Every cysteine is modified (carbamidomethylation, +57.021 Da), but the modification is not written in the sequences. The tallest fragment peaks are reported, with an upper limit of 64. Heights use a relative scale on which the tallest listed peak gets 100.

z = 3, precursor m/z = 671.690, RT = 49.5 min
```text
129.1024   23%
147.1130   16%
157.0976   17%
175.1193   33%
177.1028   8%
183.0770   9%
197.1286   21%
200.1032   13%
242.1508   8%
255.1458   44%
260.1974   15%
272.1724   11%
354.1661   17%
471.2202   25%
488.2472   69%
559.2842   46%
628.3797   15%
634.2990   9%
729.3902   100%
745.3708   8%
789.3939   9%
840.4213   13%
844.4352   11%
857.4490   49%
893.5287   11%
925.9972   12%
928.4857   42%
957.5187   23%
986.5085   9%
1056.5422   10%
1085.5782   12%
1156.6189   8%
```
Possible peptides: {"VGSSM(ox)RPLLQAQGLAPSER": "99%"}
Calculated monoisotopic mass: 2012.0473 Da
Matched intensity: 72%
Cleavages seen: 10 of 18
Precursor neutral mass: 2012.048 Da
Order not shown by the fragments: V1-G2, S3-R6, P7-L8, G13-L14, P16-E18
Identified fragments:
729.3902 y7
488.2472 y4
857.4490 y8
559.2842 y5
928.4857 y9
175.1193 y1
471.2202 y4-NH3
957.5187 b9
129.1024 a2
157.0976 b2
200.1032 int(QA)
840.4213 y8-NH3
1085.5782 b10
844.4352 b8
1056.5422 y10
634.2990 b6
1156.6189 b11
242.1508 int(LQ)

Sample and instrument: Taxonomy: Homo sapiens. Conditions of this sample: clinical group: histologically normal; time: adult; material: frontal cortex; extract: SDS-PAGE gel protein fractionation; method: gel fractionation, LTQ Orbitrap Elite; fraction: 03. The protease here was trypsin. Fragmentation technique: HCD.